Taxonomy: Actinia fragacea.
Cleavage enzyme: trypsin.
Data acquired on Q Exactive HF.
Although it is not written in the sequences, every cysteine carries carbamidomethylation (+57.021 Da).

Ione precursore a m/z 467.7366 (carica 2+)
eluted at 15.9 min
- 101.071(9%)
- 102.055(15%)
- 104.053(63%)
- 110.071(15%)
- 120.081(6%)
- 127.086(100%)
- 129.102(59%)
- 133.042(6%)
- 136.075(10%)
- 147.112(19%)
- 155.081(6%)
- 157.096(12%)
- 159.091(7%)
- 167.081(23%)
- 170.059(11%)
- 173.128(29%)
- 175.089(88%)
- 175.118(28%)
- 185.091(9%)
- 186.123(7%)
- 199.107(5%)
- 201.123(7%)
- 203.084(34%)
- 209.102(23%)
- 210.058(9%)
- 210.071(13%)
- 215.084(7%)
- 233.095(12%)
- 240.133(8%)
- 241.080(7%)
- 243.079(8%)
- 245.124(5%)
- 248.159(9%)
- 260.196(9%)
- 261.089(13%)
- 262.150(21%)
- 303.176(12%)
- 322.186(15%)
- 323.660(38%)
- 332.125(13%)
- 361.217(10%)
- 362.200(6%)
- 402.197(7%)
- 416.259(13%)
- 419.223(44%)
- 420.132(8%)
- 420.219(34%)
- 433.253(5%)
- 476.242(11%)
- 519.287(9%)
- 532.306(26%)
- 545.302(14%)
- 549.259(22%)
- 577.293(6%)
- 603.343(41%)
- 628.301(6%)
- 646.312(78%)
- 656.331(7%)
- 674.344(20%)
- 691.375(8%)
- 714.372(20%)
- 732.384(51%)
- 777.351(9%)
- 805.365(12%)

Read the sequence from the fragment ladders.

The precursor appears at m/z 467.7366 with charge 2+; its neutral mass is 933.459 Da.

y series read C-terminus first; origin at water plus a proton (19.018):
y1 147.112: +128.094 = K
y2 248.159: +101.047 = T
y3 362.200: +114.041 = N
y4 419.223: +57.023 = G
y5 532.306: +113.083 = L/I
y6 603.343: +71.037 = A
y7 732.384: +129.041 = E
Last y -> MH+ (whole peptide): 202.08 = a gap (could be A + M, or T + T, in either order)

The b-ion series, read from the N-terminus, with a start of 1.007 (one proton):
b2 203.084: +202.077 = a gap (could be A + M, or D + S, or T + T, in either order)
b3 332.125: +129.041 = E

So far the sequence reads <gap 202.077>EALGNTK, with masses in place of the unread parts. Read L as L or I.

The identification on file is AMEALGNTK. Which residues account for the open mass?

Gap 202.077 -> AM (202.078)
The peptide's calculated mass is 933.459 Da.

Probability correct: 99%
Fragment assignments: 175.089 [a2], 104.053 [Imm-M], 129.102 [y1-H2O], 732.384 [y7], 419.223 [y4], 603.343 [y6], 203.084 [b2], 532.306 [y5], 714.372 [y7-H2O], 147.112 [y1], 102.055 [Imm-E], 332.125 [b3], 248.159 [y2], 402.197 [y4-NH3], 362.200 [y3]